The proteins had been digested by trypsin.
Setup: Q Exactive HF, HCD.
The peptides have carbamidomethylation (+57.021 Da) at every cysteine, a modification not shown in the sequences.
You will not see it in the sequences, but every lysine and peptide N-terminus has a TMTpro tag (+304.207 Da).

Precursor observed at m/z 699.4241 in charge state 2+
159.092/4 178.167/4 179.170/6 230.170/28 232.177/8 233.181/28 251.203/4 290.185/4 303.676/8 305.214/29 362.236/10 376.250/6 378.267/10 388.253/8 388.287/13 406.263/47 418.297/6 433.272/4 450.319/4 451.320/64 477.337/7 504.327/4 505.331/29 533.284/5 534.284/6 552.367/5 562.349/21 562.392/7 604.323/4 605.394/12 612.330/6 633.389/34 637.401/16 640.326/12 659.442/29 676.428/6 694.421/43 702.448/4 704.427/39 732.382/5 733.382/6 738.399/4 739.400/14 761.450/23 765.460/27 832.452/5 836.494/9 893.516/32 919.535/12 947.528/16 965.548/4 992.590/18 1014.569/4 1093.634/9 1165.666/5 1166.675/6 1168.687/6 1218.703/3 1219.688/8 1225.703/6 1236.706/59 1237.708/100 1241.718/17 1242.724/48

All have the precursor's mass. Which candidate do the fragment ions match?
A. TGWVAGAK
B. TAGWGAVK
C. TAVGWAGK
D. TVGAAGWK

Candidate D.

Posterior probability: 99%
Peak identities: 451.32 y1; 406.26 b1; 694.42 y3; 704.43 b5; 633.39 b4; 893.52 y6; 505.33 b2; 305.21 cleaved tag; 765.46 y4; 761.45 b6; 562.35 b3; 992.59 y7; 637.40 y2; 947.53 b7; 919.54 a7; 605.39 a4; 378.27 a1; 836.49 y5; 477.34 a2; 676.43 a5; 159.09 immonium W